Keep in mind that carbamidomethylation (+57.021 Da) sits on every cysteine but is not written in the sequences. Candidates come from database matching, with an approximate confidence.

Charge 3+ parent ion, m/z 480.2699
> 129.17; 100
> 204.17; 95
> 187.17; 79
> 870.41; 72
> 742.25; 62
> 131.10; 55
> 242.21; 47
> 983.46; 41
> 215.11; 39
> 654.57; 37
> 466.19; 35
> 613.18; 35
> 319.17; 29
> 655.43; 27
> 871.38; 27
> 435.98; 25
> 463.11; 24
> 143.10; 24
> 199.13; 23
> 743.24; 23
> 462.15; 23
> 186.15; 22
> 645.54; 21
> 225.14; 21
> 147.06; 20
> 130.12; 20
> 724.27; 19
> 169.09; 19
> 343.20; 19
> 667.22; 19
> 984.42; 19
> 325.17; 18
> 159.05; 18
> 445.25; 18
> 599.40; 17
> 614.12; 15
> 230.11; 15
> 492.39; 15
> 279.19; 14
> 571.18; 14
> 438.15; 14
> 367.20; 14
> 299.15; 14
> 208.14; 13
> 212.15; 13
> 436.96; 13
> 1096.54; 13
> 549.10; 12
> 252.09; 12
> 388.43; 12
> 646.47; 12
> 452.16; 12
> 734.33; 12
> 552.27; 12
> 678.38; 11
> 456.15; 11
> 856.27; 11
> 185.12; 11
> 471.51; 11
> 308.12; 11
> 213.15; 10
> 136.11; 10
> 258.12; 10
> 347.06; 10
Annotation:
147.06: y1 +K
204.17: y2 +G
319.17: y3 +N[Deamidated]
466.19: y4 +F
613.18: y5 +F
742.25: y6 +E
870.41: y7 +K
435.98: y7^2
983.46: y8 +I
492.39: y8^2
1096.54: y9 +L
549.10: y9^2
599.40: y10^2 +T
242.21: b2 +IQ
343.20: b3 +T
456.15: b4 +L
225.14: b2-17
325.17: b3-18
614.12: y5 13C
743.24: y6 13C
871.38: y7 13C
984.42: y8 13C
Rank 1: IQTLIKEFFN[Deamidated]GK
Confidence: 0.99
Chemical formula: C68H107N15O19
Precursor mass error: +0.8 ppm
Explained intensity: 43%
Cleavages seen: 10 of 11
Precursor neutral mass: 1437.788 Da

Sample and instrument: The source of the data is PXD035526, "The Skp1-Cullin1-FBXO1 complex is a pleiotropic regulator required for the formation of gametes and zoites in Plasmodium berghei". The material is from Plasmodium berghei anka. The study examines the role of the SKP1/Cullin1/FBXO1 E3 ubiquitin ligase complex across Plasmodium berghei development. These runs are anti-HA co-immunoprecipitations of HA-tagged complex components (for example RBX1, SKP1, FBXO1, FBXL2, CDPK1) from purified gametocytes or ookinetes, compared with untagged wild-type controls, to identify interacting proteins. The sample: strain: ANKA; extract: anti-HA co-immunoprecipitation. MS2 resolution: low (0.5 m/z tolerance).